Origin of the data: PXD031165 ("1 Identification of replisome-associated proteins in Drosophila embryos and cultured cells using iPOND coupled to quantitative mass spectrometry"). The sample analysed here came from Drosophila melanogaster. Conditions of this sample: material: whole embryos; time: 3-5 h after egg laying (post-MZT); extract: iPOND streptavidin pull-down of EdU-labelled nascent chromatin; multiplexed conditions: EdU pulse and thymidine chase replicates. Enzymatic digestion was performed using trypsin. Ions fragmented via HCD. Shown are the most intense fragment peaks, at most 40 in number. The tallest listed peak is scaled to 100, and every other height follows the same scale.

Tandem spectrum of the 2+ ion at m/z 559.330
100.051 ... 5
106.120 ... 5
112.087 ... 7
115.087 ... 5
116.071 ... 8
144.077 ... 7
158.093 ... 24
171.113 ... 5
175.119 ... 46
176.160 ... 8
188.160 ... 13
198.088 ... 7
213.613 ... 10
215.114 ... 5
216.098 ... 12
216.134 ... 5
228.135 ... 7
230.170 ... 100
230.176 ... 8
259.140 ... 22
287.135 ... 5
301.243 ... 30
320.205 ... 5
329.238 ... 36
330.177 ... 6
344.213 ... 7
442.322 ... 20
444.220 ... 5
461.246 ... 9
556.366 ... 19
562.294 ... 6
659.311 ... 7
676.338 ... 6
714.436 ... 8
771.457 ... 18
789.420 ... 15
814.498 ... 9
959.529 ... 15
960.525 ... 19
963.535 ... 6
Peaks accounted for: 175.119 [y1] | 461.246 [y5] | 562.294 [y6] | 676.338 [y7] | 789.420 [y8] | 329.238 [b1] | 442.322 [b2] | 556.366 [b3] | 714.436 [b5] | 771.457 [b6] | 158.093 [y1-NH3] | 259.140 [y2-NH3] | 330.177 [y3-NH3] | 444.220 [y5-NH3] | 659.311 [y7-NH3] | 301.243 [a1] | 198.088 [int. NT-H2O] | 216.098 [int. NT] | 228.135 [int. LN] | 287.135 [int. TGGA] | 112.087 [immonium R-NH3] | 230.170 [whole tag]
Possible sequences:
- (tmt)-VLNTGGATR, probability 99%
Mods: a TMT 6/10/11-plex tag on the N-terminus
Formula: C44[13C]4H85N14[15N]O15
Theoretical neutral mass: 1116.6454 Da
Intensity explained: 74%
Backbone bonds with an ion: 7 of 8
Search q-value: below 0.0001
Measured neutral mass: 1116.645 Da